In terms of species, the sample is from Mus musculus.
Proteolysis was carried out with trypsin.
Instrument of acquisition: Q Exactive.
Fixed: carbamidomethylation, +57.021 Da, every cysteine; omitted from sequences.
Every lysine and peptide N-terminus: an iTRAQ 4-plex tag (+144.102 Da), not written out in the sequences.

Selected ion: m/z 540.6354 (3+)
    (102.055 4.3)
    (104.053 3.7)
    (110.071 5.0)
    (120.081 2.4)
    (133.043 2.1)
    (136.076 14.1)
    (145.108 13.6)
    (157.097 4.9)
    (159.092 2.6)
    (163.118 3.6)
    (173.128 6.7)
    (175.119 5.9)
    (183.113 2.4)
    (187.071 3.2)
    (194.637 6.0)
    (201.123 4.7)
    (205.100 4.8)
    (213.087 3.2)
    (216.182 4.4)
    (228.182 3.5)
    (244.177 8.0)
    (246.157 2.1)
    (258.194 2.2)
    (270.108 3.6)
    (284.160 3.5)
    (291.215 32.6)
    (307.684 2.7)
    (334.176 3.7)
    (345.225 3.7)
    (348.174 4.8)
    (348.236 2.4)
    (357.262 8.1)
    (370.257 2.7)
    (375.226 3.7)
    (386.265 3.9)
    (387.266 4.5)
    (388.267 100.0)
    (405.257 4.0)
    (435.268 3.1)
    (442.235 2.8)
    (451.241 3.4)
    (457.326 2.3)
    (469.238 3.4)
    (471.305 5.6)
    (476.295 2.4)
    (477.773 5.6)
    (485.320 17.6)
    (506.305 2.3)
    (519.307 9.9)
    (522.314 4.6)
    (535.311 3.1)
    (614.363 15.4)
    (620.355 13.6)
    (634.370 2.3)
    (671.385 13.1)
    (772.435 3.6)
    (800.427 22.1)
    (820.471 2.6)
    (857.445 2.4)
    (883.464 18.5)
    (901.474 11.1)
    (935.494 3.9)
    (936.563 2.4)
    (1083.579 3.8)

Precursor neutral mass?
From (m/z − 1.00728) × 3 we get 1618.884 Da.

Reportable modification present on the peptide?
No reportable modification.

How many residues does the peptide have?
Its length is 12 residues.

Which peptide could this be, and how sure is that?
VLQEGETVTMPK
Conf.: 99%
Other possibilities: none found

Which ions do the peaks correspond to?
291.215 y1; 388.267 y2; 194.637 y2++; 519.307 y3; 620.355 y4; 820.471 y6; 244.177 b1; 357.262 b2; 485.320 b3; 614.363 b4; 671.385 b5; 800.427 b6; 901.474 b7; 370.257 y2-H2O; 883.464 b7-H2O; 1083.579 b9-H2O; 216.182 a1; 457.326 a3; 772.435 a6; 173.128 int. TV-CO; 183.113 int. TV-H2O; 187.071 int. EG; 201.123 int. TV; 102.055 imm. E; 104.053 imm. M; 145.108 intact tag

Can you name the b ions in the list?
b1, b2, b3, b4, b5, b6 and b7.

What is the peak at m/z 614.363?
The identity of the m/z 614.363 peak is b4: the first 4 residues (VLQE), charge 1+.